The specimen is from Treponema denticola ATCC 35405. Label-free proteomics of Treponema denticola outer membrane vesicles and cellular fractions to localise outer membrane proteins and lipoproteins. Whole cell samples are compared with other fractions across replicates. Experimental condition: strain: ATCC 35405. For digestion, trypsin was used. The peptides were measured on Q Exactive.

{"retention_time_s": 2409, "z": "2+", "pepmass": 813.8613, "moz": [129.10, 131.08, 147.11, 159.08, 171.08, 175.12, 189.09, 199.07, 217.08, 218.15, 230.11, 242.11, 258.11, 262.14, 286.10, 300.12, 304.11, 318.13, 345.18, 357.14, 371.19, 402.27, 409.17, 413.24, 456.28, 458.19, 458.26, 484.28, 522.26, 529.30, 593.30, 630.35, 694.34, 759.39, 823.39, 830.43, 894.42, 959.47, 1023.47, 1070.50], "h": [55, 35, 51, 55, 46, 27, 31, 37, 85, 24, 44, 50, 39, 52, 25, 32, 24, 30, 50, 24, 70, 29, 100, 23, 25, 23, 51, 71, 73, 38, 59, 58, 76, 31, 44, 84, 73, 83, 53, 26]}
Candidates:
1) ASTDTQEAETALM[+15.9949]DK	99%
PTMs: oxidation on M13 | Molecular formula: C64H107N17O30S | Mass error: -0.6 ppm | Explained intensity: 85% | From protein: ATP-dependent helicase HrpA, putative (TDE_1654, Q73M56) | Residues: 221-235 | Precursor neutral mass: 1625.708 Da
Peak annotations:
- 129.10: y1-H2O
- 131.08: a2
- 147.11: y1
- 159.08: b2
- 171.08: int ST-H2O
- 189.09: int ST
- 199.07: int TD-H2O
- 217.08: int TD
- 230.11: int TQ
- 242.11: b3-H2O
- 258.11: int QE
- 262.14: y2
- 286.10: int STD-H2O
- 300.12: int TDT-H2O
- 304.11: int STD
- 318.13: int TDT
- 345.18: y3-CH4SO
- 357.14: b4-H2O
- 409.17: y3
- 458.19: b5-H2O
- 458.26: y4-CH4SO
- 522.26: y4
- 529.30: y5-CH4SO
- 593.30: y5
- 630.35: y6-CH4SO
- 694.34: y6
- 759.39: y7-CH4SO
- 823.39: y7
- 830.43: y8-CH4SO
- 894.42: y8
- 959.47: y9-CH4SO
- 1023.47: y9